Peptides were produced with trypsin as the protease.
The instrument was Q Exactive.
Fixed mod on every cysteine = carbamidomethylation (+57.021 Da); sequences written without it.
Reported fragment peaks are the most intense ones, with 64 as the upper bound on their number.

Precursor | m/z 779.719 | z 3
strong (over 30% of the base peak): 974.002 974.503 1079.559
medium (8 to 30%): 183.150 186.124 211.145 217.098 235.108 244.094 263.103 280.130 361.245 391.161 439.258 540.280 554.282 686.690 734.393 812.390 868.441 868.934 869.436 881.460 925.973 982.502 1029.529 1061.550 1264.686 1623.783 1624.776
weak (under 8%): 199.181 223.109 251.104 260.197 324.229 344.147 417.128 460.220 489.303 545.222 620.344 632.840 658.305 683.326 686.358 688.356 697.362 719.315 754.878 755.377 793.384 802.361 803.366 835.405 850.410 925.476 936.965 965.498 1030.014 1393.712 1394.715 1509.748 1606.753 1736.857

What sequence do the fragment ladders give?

Charge 3+ and m/z 779.719 put the neutral mass of the precursor at 2336.135 Da.

y series, reading in from the C-terminus, initial value water plus a proton (19.018):
y2 260.197: +241.179 = a gap that may be K + L/I (this step gives no order)
y3 361.245: +101.048 = T
y4 489.303: +128.058 = Q
y5 620.344: +131.041 = M
y6 734.393: +114.049 = N
y7 881.460: +147.067 = F
y8 982.502: +101.042 = T
y9 1079.559: +97.057 = P
y11 1264.686: +185.127 = a gap that may be G + K (this step gives no order)
y12 1393.712: +129.026 = E
y14 1623.783: +230.071 = a gap that may be D + D, or E + T (this step gives no order)
y15 1736.857: +113.074 = L/I
What remains between the final y ion and the whole peptide (MH+)? 600.29 = an unread stretch

b-ion ladder, read starting at the N-terminus, from a single proton (1.007):
b2 263.103: +262.096 = a gap that may be D + F, or M + M (this step gives no order)
b3 391.161: +128.058 = Q

Between the cleavages of b 391.161 and y 1736.857, by the precursor mass: 210.13 = a gap that may be L/I + P (this step gives no order)

Partial sequence: <gap 262.096>Q<gap 210.13>L<gap 230.071>E<gap 185.127>PTFNMQT<gap 241.179>. Read L as L or I.

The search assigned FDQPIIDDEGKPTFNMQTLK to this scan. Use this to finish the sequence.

262.096: FD, 262.095 by calculation
210.13: PI, 210.137 by calculation
230.071: DD, 230.054 by calculation
185.127: GK, 185.116 by calculation
241.179: LK, 241.179 by calculation
Whole peptide: calculated 2336.136 Da, measured 2336.135.

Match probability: 0.99
Ions assigned:
* 1079.56 = y(9)
* 974.50 = y(17)^2+ 13C
* 974.00 = y(17)^2+
* 263.10 = b(2)
* 183.15 = internal-PI-CO
* 869.44 = y(15)^2+ 13C
* 211.15 = internal-PI
* 868.93 = y(15)^2+
* 235.11 = a(2)
* 391.16 = b(3)
* 812.39 = y(14)^2+
* 186.12 = internal-GK
* 439.26 = internal-PIID
* 881.46 = y(7)
* 1264.69 = y(11)
* 361.25 = y(3)
* 1624.78 = y(14) 13C
* 554.28 = internal-PIIDD
* 925.97 = y(16)^2+ 13C
* 734.39 = y(6)
* 244.09 = internal-DQ
* 1029.53 = y(18)-NH3^2+
* 1623.78 = y(14)
* 1061.55 = y(9)-H2O
* 982.50 = y(8)
* 540.28 = y(9)^2+
* 620.34 = y(5)
* 925.48 = y(16)^2+
* 489.30 = y(4)
* 850.41 = b(15)-H2O^2+
* 344.15 = internal-IDD
* 965.50 = y(17)-NH3^2+
* 260.20 = y(2)
* 719.32 = internal-PTFNMQ
* 683.33 = internal-PIIDDE
* 755.38 = y(13)^2+ 13C
* 1394.72 = y(12) 13C
* 754.88 = y(13)^2+
* 460.22 = internal-PTFN
* 1393.71 = y(12)
* 1736.86 = y(15)
* 417.13 = internal-DDEG
* 1606.75 = y(14)-NH3
* 793.38 = b(14)-H2O^2+
* 324.23 = internal-PII
* 632.84 = y(11)^2+
* 688.36 = y(12)-H2O^2+
* 697.36 = y(12)^2+